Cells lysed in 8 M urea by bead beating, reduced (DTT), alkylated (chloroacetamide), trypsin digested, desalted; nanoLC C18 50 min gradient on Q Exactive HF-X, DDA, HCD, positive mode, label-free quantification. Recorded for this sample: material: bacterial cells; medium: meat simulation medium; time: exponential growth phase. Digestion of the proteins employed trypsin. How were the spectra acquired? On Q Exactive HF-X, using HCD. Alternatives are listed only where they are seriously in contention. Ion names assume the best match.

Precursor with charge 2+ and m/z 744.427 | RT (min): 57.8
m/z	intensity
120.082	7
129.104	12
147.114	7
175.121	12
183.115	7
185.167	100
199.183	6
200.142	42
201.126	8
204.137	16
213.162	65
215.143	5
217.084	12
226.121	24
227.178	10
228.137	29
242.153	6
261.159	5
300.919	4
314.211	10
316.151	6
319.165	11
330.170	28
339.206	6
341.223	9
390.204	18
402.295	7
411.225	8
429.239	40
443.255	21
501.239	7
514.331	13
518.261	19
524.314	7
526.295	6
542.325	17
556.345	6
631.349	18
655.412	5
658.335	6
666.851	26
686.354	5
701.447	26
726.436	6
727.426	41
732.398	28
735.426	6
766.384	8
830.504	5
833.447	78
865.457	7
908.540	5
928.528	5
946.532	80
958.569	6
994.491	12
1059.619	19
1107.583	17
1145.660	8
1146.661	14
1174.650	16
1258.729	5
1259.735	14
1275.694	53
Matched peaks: y(1) +K (147.114), y(2) +G (204.137), y(3) +D (319.165), y(4) +A (390.204), y(5) +Q (518.261), y(6) +L (631.349), y(7) +T (732.398), y(8) +T (833.447), y(9) +L (946.532), y(10) +I (1059.619), y(11) +D (1174.650), y(12) +T (1275.694), b(2) +LV (213.162), b(3) +T (314.211), b(4) +D (429.239), b(5) +I (542.325), b(6) +L (655.412), y(1)-H2O (129.104), y(5)-NH3 (501.239), y(9)-H2O (928.528), b(4)-H2O (411.225), b(5)-H2O (524.314), a(2) (185.167), a(5) (514.331), prec-H2O^2+ (735.426), internal-VT-H2O (183.115), internal-IL-CO (199.183), internal-VT (201.126), internal-LT (215.143), internal-TD (217.084), internal-IL (227.178), internal-LQ (242.153), internal-VTD (316.151), internal-TDI (330.170), internal-TDIL (443.255)
Candidate: LVTDILTTLQADGK [99%]
Formula: C65H114N16O23
Intensity explained: 67%
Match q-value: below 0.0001
Source protein: Malonyl CoA-acyl carrier protein transacylase (KII88_02125, A0AB35FY53)
Observed mass: 1486.839 Da
Order not shown by the fragments: L1-V2